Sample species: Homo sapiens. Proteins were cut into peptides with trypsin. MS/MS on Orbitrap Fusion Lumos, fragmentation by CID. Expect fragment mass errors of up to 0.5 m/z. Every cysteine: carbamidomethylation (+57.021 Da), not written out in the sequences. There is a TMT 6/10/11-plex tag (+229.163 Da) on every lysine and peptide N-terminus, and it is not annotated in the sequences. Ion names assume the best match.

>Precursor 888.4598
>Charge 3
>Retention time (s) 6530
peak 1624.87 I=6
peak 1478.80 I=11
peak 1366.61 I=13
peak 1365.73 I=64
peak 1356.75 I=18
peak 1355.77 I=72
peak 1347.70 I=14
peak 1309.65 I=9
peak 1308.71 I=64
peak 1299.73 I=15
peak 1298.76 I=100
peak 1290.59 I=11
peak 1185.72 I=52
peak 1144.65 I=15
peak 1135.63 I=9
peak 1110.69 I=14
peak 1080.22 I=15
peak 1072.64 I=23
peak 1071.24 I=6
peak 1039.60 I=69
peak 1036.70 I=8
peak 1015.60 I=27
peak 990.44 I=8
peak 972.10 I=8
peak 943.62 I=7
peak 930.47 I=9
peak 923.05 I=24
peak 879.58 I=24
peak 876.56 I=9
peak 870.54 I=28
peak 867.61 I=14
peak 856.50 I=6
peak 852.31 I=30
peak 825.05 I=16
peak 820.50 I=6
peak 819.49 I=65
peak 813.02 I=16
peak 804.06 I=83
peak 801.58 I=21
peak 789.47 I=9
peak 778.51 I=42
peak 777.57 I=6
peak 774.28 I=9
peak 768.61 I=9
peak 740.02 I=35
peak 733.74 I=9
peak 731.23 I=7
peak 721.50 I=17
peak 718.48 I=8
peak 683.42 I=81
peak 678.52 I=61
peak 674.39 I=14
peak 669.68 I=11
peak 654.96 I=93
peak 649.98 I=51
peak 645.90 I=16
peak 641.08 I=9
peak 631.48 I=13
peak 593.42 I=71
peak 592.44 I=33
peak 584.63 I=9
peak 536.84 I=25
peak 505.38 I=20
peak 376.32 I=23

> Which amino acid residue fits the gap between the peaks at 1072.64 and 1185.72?
Gap 113.08: leucine or isoleucine (L/I), residue mass 113.08.

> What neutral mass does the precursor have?
2662.358 Da, found by subtracting 1.00728 from the m/z and multiplying the difference by 3.

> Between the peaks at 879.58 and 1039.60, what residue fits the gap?
The difference is 160.02, which corresponds to cysteine (C) with carbamidomethylation, residue mass 160.03.

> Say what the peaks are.
376.32 [y1] | 505.38 [y2] | 536.84 [b9²⁺] | 592.44 [y3] | 593.42 [b10²⁺] | 631.48 [b4] | 641.08 [b11-H2O²⁺] | 649.98 [b11²⁺] | 654.96 [y10²⁺] | 669.68 [b12-H2O²⁺] | 674.39 [y11-H2O²⁺] | 678.52 [b12²⁺] | 683.42 [y11²⁺] | 718.48 [b5] | 721.50 [y4] | 731.23 [y12-H2O²⁺] | 740.02 [y12²⁺] | 768.61 [b14-H2O²⁺] | 777.57 [b14²⁺] | 778.51 [y5] | 804.06 [b15-H2O²⁺] | 813.02 [b15²⁺] | 819.49 [b6] | 820.50 [b6 13C] | 825.05 [y14²⁺] | 879.58 [y6] | 923.05 [y16²⁺] | 943.62 [b17²⁺] | 972.10 [b18²⁺] | 1015.60 [b8] | 1036.70 [b19²⁺] | 1039.60 [y7] | 1071.24 [b20-H2O²⁺] | 1072.64 [b9] | 1080.22 [b20²⁺] | 1110.69 [y8] | 1135.63 [b21-H2O²⁺] | 1185.72 [b10] | 1298.76 [b11] | 1299.73 [b11 13C] | 1308.71 [y10] | 1309.65 [y10 13C] | 1347.70 [y11-H2O] | 1355.77 [b12] | 1356.75 [b12 13C] | 1365.73 [y11] | 1366.61 [y11 13C] | 1478.80 [y12] | 1624.87 [b15]

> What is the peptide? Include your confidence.
ESANSTPVGILGPTACTGESEK
Conf.: very strong